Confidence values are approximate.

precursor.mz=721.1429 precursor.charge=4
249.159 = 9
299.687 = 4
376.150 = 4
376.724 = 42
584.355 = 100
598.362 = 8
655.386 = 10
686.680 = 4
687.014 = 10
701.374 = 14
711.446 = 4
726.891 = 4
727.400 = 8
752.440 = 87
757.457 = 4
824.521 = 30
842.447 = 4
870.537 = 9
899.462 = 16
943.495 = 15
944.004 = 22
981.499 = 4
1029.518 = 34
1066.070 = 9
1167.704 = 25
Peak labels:
- y6, 598.362
- y6++, 299.687
- y7 +G, 655.386
- y8 +P, 752.440
- y8++, 376.724
- y13++, 726.891
- y16++ +DMV, 899.462
- y18++ +PY, 1029.518
- y18+++, 686.680
- b7, 711.446
- b8 +L, 824.521
- b16++, 943.495
- int PYD, 376.150
- b16++ 13C, 944.004
Leading candidate: KIGLELGLPYDMVYRHPFPGPGLGVR (0.45) / KLGLELGLPYDMVYRHPFPGPGLGVR (0.45)
I/L variants: identical fragment masses.
Observed mass: 2880.542 Da

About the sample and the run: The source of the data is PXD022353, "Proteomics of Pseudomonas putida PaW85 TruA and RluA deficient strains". The sample analysed here came from Pseudomonas putida KT2440. Sample details: strain: PaW85 (KT2440 isogenic); material: whole cells; genotype: rluA deletion; medium: M9 glucose + casamino acids; time: mid-log phase. The protein sample was treated with trypsin for digestion. The peptides were measured on LTQ Orbitrap XL.